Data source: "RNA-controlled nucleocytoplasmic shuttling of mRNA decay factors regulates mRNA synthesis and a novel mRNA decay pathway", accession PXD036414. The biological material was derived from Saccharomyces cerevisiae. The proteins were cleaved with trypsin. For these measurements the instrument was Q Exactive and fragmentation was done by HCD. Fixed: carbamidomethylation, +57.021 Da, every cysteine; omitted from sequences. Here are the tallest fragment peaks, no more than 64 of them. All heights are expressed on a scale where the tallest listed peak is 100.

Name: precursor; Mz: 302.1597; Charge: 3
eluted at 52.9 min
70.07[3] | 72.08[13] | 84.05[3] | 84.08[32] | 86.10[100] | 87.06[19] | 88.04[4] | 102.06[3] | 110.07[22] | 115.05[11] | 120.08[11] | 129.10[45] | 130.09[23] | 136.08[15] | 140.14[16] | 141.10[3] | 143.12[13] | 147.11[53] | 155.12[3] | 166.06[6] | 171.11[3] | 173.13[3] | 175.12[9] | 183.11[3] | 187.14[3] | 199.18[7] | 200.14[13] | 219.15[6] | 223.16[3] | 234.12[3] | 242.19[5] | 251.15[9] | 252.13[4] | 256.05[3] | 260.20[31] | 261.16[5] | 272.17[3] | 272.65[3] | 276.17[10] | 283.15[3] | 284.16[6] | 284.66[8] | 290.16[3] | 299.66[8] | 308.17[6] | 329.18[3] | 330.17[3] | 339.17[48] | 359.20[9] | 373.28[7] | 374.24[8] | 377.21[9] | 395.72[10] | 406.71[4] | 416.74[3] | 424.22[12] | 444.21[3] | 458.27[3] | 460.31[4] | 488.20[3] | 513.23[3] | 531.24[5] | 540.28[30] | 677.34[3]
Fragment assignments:
imm(L/I) 86.10
y5++ 339.17
y4 540.28
imm(H) 110.07
a2 87.06
imm(Y) 136.08
a3 200.14
internal-GL-CO 143.12
y7++ 424.22
b2 115.05
y2 276.17
y6++ 395.72
y3 377.21
internal-LH 251.15
y1 175.12
y3-H2O 359.20
internal-GLH 308.17
internal-LH-CO 223.16
y7+++ 283.15
y5 677.34
y5-H2O++ 330.17
internal-GL 171.11
Possible sequences: {"GGLHYTTR": "confident"}
PTMs: none | Calculated monoisotopic mass: 903.4563 Da | Explained intensity: 50% | Bonds covered: 7 of 7 | Taxon: Saccharomyces cerevisiae | Measured neutral mass: 903.457 Da
Probably co-isolated: AKEDSLIK [z=3] - y1 147.11, y2 260.20, b3 329.18, y3 373.28, b4 444.21, y4 460.31, b5 531.24